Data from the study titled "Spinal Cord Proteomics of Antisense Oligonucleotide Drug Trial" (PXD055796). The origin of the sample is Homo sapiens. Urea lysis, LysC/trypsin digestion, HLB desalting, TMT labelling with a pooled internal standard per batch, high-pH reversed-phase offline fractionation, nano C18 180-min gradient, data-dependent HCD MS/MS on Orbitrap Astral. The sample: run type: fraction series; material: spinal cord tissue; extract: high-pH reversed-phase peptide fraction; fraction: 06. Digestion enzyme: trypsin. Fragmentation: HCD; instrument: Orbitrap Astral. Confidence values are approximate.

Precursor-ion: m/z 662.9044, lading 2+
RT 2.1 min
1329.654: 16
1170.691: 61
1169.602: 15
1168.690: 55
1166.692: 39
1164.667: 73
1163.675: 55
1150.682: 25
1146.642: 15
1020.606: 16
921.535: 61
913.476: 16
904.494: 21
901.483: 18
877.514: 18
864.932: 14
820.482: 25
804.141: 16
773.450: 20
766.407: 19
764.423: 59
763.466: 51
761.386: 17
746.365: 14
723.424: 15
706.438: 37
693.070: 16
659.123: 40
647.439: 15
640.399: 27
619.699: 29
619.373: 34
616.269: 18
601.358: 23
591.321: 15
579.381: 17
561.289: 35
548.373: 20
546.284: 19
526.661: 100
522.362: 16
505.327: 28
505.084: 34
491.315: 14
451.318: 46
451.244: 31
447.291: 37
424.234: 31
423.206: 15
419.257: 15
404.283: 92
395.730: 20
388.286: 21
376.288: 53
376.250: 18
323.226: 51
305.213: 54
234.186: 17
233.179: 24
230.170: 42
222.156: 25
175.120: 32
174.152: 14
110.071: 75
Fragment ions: cleaved tag at 305.213, a1 at 376.288, b1 at 404.283, y1 at 451.318, b2 at 505.327, b4-H2O at 601.358, b4 at 619.373, y4 at 706.438, y5 at 763.466, b6 at 773.450, y6 at 820.482, y7-NH3 at 904.494, y7 at 921.535
Best hit: (+304.21)-VTGGPGTK(+304.21)
How sure: firm, 99%
Other candidates: nothing close
Modified residues: a TMTpro tag on the N-terminus and a TMTpro tag on K8
Monoisotopic mass: 1323.8007 Da
Share of listed intensity explained: 27%
Bond coverage: 6 of 7
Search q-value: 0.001
Protein: Olfactomedin-like protein 3 (OLFML3, Q9NRN5)
Neutral mass: 1323.794 Da
Residues whose order the peaks leave open: P5-G6